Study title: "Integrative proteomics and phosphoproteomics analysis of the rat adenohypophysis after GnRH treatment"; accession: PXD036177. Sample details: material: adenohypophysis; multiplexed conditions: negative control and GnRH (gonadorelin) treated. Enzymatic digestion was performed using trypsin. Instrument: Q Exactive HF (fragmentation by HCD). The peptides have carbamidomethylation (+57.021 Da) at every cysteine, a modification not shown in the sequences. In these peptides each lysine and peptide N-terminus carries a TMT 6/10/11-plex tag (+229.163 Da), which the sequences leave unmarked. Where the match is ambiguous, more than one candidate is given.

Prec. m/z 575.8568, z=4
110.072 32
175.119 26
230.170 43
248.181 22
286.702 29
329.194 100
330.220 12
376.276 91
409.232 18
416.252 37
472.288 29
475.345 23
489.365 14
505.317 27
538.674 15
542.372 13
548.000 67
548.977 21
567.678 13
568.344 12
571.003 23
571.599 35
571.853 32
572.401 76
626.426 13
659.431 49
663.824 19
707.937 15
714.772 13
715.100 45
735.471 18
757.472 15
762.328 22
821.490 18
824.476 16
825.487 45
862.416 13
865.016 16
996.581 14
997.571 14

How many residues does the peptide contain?
12 residues.

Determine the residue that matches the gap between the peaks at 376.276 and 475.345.
Peak-to-peak difference 99.069; matches valine (V), residue mass 99.068.

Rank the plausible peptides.
KEDKPEVQSPVK
Match confidence: confident, 99%
Other possibilities: n/a

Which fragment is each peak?
230.17: cleaved tag, 286.70: y3²⁺, 330.22: y4²⁺, 376.28: y1, 416.25: b3²⁺, 472.29: b6³⁺, 475.35: y2, 505.32: b7³⁺, 548.00: b8³⁺, 571.60: p-NH3⁴⁺, 571.85: p-NH3⁴⁺+i, 572.40: y3, 659.43: y4, 707.94: b6²⁺, 735.47: y9²⁺, 757.47: b7²⁺, 821.49: b8²⁺, 865.02: b9²⁺, 997.57: y7-H2O

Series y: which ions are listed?
y1, y2, y3, y4 and y9.

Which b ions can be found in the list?
b3, b6, b7, b8 and b9.

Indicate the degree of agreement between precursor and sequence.
Referenced to the computed m/z of 575.8553, the error is +2.5 ppm.